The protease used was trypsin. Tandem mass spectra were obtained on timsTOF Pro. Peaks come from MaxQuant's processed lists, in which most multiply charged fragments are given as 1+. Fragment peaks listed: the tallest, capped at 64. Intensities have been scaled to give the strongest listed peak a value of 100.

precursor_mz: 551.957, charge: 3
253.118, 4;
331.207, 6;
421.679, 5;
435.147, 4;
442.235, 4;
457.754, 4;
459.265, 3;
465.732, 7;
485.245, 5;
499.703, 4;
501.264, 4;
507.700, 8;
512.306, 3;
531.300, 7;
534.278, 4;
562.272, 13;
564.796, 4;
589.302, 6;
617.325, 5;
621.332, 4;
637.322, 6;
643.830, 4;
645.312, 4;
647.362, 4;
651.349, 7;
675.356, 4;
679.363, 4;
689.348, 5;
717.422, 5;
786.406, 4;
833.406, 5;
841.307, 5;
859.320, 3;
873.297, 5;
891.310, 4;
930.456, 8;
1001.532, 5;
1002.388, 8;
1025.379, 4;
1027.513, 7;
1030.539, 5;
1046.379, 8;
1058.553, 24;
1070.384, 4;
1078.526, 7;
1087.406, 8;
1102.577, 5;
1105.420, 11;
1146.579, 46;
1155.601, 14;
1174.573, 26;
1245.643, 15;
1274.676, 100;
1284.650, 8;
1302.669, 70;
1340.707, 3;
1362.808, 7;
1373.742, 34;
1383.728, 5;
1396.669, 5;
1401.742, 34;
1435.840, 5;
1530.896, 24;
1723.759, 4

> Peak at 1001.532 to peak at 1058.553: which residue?
Subtraction gives 57.021, which matches the residue mass of glycine (G) (57.021).

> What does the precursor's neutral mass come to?
With 1.00728 as the proton mass, (m/z − 1.00728) × 3 = 1652.849 Da.

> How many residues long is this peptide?
The peptide has 15 residues.

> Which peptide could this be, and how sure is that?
{"KPPAHVFHSGPFVYA": "very likely, 95%"}

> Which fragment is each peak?
253.118: y2
457.754: b8(2+)
501.264: b9(2+)
531.300: b5
562.272: y10(2+)
689.348: internal-PAHVFH
1001.532: b9
1058.553: b10
1155.601: b11
1274.676: a12
1284.650: b12-18
1302.669: b12
1373.742: a13
1383.728: b13-18
1401.742: b13